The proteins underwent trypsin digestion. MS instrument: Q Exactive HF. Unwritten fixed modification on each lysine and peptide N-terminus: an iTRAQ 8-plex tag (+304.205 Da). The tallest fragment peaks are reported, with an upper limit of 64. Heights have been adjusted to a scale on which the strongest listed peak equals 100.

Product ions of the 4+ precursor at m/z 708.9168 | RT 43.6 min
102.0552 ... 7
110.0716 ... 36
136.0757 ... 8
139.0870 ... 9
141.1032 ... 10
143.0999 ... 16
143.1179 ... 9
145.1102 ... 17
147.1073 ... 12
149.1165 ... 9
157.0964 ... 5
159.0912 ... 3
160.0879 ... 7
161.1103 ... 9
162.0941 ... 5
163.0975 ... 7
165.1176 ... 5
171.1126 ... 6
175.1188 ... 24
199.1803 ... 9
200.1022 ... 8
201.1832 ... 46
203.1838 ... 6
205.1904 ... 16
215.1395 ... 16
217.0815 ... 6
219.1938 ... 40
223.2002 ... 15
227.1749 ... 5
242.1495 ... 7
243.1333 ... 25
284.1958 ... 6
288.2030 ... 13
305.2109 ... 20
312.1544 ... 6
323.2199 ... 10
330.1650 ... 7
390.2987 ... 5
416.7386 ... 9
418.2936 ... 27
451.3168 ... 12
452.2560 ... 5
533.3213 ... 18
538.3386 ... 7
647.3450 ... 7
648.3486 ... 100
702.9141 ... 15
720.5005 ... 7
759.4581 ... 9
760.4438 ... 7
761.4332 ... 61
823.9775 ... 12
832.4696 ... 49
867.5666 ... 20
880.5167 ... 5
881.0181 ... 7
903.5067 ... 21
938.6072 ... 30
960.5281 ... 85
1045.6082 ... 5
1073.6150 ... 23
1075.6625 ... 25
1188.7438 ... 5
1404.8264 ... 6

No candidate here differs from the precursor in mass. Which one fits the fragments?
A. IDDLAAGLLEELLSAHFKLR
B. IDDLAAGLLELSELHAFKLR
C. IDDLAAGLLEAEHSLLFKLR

Candidate B, IDDLAAGLLELSELHAFKLR. Counting the matched b and y ions gives 17 for A, 21 for B and 15 for C.

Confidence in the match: secure, 99%
Marked peaks: immonium E 102.0552 | immonium H 110.0716 | int GL-CO 143.1179 | int GL 171.1126 | y1 175.1188 | int LL-CO 199.1803 | int AAG 200.1022 | int LE-CO 215.1395 | int SE 217.0815 | int LL 227.1749 | int AGL 242.1495 | int LE 243.1333 | int GLL 284.1958 | y2 288.2030 | whole tag 305.2109 | int ELS-H2O 312.1544 | int ELS 330.1650 | a1 390.2987 | b1 418.2936 | b2 533.3213 | y6^2 538.3386 | b3 648.3486 | y9^2 702.9141 | y3 720.5005 | y10^2 759.4581 | b4 761.4332 | y11^2 823.9775 | b5 832.4696 | y4 867.5666 | y12^2 880.5167 | y12^2 isotope 881.0181 | b6 903.5067 | y5 938.6072 | b7 960.5281 | b8 1073.6150 | y6 1075.6625 | y7 1188.7438 | y9 1404.8264